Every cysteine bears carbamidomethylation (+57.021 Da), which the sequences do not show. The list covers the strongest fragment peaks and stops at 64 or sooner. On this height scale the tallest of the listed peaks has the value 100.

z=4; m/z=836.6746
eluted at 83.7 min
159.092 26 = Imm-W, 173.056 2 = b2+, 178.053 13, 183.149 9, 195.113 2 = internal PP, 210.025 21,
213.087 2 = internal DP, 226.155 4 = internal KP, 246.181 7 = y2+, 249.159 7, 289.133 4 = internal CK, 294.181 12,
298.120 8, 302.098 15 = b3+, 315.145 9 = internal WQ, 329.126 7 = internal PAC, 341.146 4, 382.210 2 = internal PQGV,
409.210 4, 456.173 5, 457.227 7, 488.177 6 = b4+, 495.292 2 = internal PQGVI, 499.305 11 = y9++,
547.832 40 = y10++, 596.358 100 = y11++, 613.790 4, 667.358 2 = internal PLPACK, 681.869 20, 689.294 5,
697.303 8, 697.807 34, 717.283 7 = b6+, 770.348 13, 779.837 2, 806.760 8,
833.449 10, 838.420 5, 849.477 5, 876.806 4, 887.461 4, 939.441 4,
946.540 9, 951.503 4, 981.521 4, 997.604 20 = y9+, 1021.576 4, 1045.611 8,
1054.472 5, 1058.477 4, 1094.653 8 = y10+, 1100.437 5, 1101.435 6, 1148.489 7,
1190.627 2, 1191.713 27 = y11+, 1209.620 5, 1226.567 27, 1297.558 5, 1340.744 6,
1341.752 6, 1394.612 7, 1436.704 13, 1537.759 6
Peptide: DGEWQTPLPACKPQGVICDPPPKVENAIVK (strong)
Modifications: only the fixed ones | Chemical formula: C148H235N39O45S2 | Calculated monoisotopic mass: 3342.6741 Da | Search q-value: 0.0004 | Source protein: Complement factor H (LOC106595673, A0ABM3CBC1) | Residues: 563-592 | Organism: Salmo salar | Neutral mass: 3342.669 Da

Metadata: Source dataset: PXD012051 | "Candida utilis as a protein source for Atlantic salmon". Source organism: Salmo salar. The sample: material: blood plasma. Digestion enzyme: trypsin. Acquisition was done on Q Exactive.